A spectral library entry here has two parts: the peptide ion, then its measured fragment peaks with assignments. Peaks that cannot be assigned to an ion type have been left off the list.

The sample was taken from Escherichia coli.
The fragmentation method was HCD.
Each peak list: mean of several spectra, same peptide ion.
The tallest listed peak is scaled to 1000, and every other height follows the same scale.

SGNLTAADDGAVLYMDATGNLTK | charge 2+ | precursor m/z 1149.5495
129.103 = 54 [y1-H2O]
145.061 = 99 [b2]
147.113 = 70 [y1]
172.072 = 77 [internal-GN]
197.129 = 52 [internal-LT-H2O]
215.140 = 99 [internal-LT]
231.110 = 85 [a3]
244.093 = 61 [internal-DGA]
248.161 = 189 [y2]
259.104 = 1000 [b3]
285.156 = 82 [internal-GNL]
311.172 = 78 [internal-NLT-H2O]
329.183 = 54 [internal-NLT]
343.162 = 72 [internal-DGAV]
344.193 = 215 [a4]
355.161 = 49 [b4-NH3]
359.157 = 49 [internal-TAAD]
361.245 = 111 [y3]
372.188 = 251 [b4]
410.138 = 55 [internal-YMD]
445.242 = 60 [a5]
455.226 = 230 [b5-H2O]
456.209 = 148 [b5-NH3]
473.237 = 215 [b5]
475.289 = 123 [y4]
526.263 = 355 [b6-H2O]
527.247 = 134 [b6-NH3]
532.310 = 399 [y5]
544.274 = 182 [b6]
597.300 = 132 [b7-H2O]
598.285 = 116 [b7-NH3]
615.310 = 138 [b7]
633.358 = 399 [y6]
704.395 = 546 [y7]
730.339 = 61 [b8]
819.423 = 431 [y8]
884.378 = 61 [b10-H2O]
902.385 = 55 [b10]
933.443 = 58 [y9-NH3]
950.464 = 556 [y9]
955.413 = 98 [b11-H2O]
956.406 = 105 [b11-NH3]
973.425 = 119 [b11]
1054.483 = 66 [b12-H2O]
1072.495 = 78 [b12]
1095.519 = 66 [y10-H2O]
1096.507 = 68 [y10-NH3]
1113.526 = 774 [y10]
1209.589 = 63 [y11-NH3]
1226.611 = 848 [y11]
1325.679 = 432 [y12]
1396.716 = 110 [y13]
1453.739 = 368 [y14]
1568.764 = 230 [y15]
1683.792 = 330 [y16]
1754.831 = 347 [y17]
1825.867 = 269 [y18]
1926.918 = 128 [y19]
Certainty: 0.99

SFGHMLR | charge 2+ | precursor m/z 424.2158
60.045 = 61 [a1]
86.097 = 330 [imm(L/I)]
104.053 = 62 [imm(M)]
110.072 = 297 [imm(H)]
112.087 = 22 [imm(R-NH3)]
120.081 = 275 [imm(F)]
158.093 = 25 [y1-NH3]
167.093 = 83 [internal-GH-CO]
175.119 = 233 [y1]
195.088 = 149 [internal-GH]
207.113 = 1000 [a2]
217.137 = 13 [internal-ML-CO]
235.108 = 102 [b2]
245.132 = 13 [internal-ML]
269.107 = 18 [internal-HM]
271.176 = 15 [y2-NH3]
278.655 = 341 [y4++]
288.203 = 96 [y2]
292.129 = 12 [b3]
307.166 = 307 [y5++]
326.128 = 88 [internal-GHM]
342.156 = 14 [internal-FGH]
380.700 = 133 [y6++]
401.192 = 29 [a4]
402.217 = 25 [y3-NH3]
415.210 = 22 [precursor-H2O++]
419.243 = 316 [y3]
429.189 = 19 [b4]
439.212 = 24 [internal-GHML]
556.302 = 138 [y4]
596.297 = 38 [y5-NH3]
613.324 = 678 [y5]
760.393 = 28 [y6]
Certainty: 0.99

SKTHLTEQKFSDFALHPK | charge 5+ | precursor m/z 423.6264
147.114 = 277 [y1]
157.135 = 122 [internal-AL-CO]
175.072 = 58 [internal-SD-CO]
185.130 = 64 [internal-AL]
187.145 = 55 [internal-LT-CO]
191.118 = 120 [y3++]
197.130 = 198 [internal-LT-H2O]
203.067 = 85 [internal-SD]
203.104 = 98 [internal-TE-CO]
213.089 = 91 [internal-TE-H2O]
215.141 = 167 [internal-LT]
216.136 = 95 [b2]
226.156 = 216 [y2-H2O]
227.625 = 81 [b4++]
231.099 = 73 [internal-TE]
239.115 = 211 [internal-TH]
244.167 = 1000 [y2]
284.167 = 64 [b5++]
317.187 = 137 [b3]
322.190 = 213 [internal-ALH]
334.692 = 60 [b6++]
356.713 = 100 [y6++]
363.215 = 114 [y3-H2O]
381.228 = 244 [y3]
399.215 = 76 [b7++]
420.227 = 86 [precursor-NH3^5]
426.248 = 81 [a4]
436.233 = 105 [b4-H2O]
454.243 = 367 [b4]
457.742 = 83 [y8++]
468.239 = 178 [b12+++]
469.257 = 68 [internal-FALH]
494.313 = 276 [y4]
565.352 = 379 [y5]
567.329 = 104 [b5]
635.341 = 70 [b11-H2O++]
701.854 = 137 [b12++]
712.417 = 177 [y6]
775.391 = 81 [b13++]
797.417 = 74 [b7]
810.909 = 77 [b14++]
827.444 = 92 [y7]
914.477 = 105 [y8]
925.479 = 77 [b8]
Certainty: 0.99